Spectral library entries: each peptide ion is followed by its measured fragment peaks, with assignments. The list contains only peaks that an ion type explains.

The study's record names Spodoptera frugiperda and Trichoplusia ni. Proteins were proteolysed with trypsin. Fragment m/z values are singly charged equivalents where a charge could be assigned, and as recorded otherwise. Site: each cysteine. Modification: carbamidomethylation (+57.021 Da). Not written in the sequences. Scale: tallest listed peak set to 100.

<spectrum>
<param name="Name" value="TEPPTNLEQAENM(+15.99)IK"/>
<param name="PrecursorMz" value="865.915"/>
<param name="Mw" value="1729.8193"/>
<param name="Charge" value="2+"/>
<mass_to_charge>130.0866 147.1130 203.1028 231.0976 260.1971 296.1608 407.2331 410.2050 457.2782 521.2753 523.2906 652.3304 657.3608 721.3550 914.4564 978.4648 1205.5754 1339.6899 1403.6873 1436.7386 1483.7196 1500.7361</mass_to_charge>
<abundance>7 15 11 12 8 7 3 5 4 5 7 9 3 5 8 9 4 12 11 100 9 91</abundance>
<ann>"y1-17" "y1" "a2" "b2" "y2" "int PPT" "y3" "int PPTN" "y4-64" "y4" "int PPTNL" "int PPTNLE" "y6-64" "y6" "y8-64" "y8" "y10" "y12-64" "y12" "y13-64" "y13-17" "y13"</ann>
</spectrum>
Match confidence: 99%

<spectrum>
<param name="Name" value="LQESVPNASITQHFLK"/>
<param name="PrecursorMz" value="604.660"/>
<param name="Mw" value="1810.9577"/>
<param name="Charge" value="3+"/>
<mass_to_charge>110.0717 120.0811 129.1025 130.0865 147.1129 225.1234 242.1500 260.1971 283.1397 367.1717 407.2702 514.2416 539.2836 544.3248 773.4312 886.5139 973.5457 1044.5844 1158.6249 1238.6622 1255.6799</mass_to_charge>
<abundance>28 89 100 24 42 29 53 14 35 11 12 12 9 22 49 21 30 22 22 19 89</abundance>
<ann>"imm(H)" "imm(F)" "y1-18" "y1-17" "y1" "b2-17" "b2" "y2" "int PNA" "int TQH" "y3" "int TQHF" "b5-18" "y4" "y6" "y7" "y8" "y9" "y10" "y11-17" "y11"</ann>
</spectrum>
Match confidence: 99%

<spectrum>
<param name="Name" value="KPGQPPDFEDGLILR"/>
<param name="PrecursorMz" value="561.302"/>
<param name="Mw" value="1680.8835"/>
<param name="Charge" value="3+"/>
<mass_to_charge>120.0810 158.0924 175.1190 195.1134 213.0869 226.1549 271.1763 277.1180 283.1402 286.1396 288.2028 310.1397 394.2088 401.2868 411.2362 508.2888 514.3701 571.3926 586.2468 668.4084 686.4196 701.2733 720.3688 797.4523 815.4618 867.4369 962.5320 1271.6656</mass_to_charge>
<abundance>100 6 46 6 11 10 13 6 21 10 28 25 25 40 20 10 13 66 9 6 67 8 33 15 23 15 10 6</abundance>
<ann>"imm(F)" "y1-17" "y1" "int PP" "int PD" "b2" "y2-17" "int FE" "int PGQ" "int DGL" "y2" "int PPD" "b4-17" "y3" "b4" "b5" "y4" "y5" "int PPDFE" "y6-18" "y6" "int PPDFED" "b7" "y7-18" "y7" "b8" "y8" "y11"</ann>
</spectrum>
Match confidence: 99%